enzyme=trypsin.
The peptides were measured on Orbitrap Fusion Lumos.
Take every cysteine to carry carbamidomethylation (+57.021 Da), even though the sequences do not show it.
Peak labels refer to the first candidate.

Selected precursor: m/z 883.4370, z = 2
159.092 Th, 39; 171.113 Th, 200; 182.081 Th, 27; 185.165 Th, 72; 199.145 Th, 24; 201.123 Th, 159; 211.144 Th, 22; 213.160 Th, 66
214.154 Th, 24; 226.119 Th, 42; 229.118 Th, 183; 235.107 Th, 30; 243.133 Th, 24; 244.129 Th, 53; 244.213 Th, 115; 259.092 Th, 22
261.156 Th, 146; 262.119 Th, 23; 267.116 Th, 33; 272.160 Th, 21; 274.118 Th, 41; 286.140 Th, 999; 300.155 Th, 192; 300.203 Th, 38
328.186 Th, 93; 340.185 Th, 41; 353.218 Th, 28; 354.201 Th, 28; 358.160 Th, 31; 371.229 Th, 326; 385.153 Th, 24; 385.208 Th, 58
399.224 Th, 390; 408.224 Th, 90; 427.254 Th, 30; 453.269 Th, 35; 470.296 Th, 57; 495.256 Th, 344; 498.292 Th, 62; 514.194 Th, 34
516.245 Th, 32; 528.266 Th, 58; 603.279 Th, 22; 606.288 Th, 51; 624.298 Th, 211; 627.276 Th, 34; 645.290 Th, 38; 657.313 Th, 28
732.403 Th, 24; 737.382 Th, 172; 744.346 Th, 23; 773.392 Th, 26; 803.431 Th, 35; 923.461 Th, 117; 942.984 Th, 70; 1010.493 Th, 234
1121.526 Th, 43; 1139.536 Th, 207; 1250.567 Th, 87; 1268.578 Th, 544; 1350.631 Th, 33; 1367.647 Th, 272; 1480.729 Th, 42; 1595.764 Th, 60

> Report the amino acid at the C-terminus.
Residue: lysine (K).

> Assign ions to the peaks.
[(261.156, "y2"), (408.224, "y3"), (495.256, "y4"), (624.298, "y5"), (737.382, "y6"), (923.461, "y7"), (1010.493, "y8"), (1139.536, "y9"), (1268.578, "y10"), (1367.647, "y11"), (1480.729, "y12"), (1595.764, "y13"), (171.113, "b2"), (286.140, "b3"), (399.224, "b4"), (498.292, "b5"), (244.129, "y2-NH3"), (606.288, "y5-H2O"), (1121.526, "y9-H2O"), (1250.567, "y10-H2O"), (1350.631, "y11-NH3"), (371.229, "a4"), (470.296, "a5"), (185.165, "internal-LV-CO"), (201.123, "internal-DL-CO"), (213.160, "internal-LV"), (229.118, "internal-DL"), (235.107, "internal-SF"), (243.133, "internal-LE"), (259.092, "internal-EE"), (262.119, "internal-FN"), (274.118, "internal-SW"), (300.155, "internal-ADL"), (328.186, "internal-DLV"), (358.160, "internal-VEE"), (516.245, "internal-ESWL"), (159.092, "imm W")]

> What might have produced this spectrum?
1) VADLVEESWLESFNK 99%

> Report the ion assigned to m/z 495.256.
What appears at m/z 495.256 is y4, namely the last 4 residues (SFNK), charge 1+.

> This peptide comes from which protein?
Malate dehydrogenase (EHI_030810, A0A8U0WPY4), residues 226 to 240; it is shared, with other genes numbering 1.

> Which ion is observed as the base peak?
The ion at m/z 286.140 is b3, corresponding to the first 3 residues (VAD), charge 1+.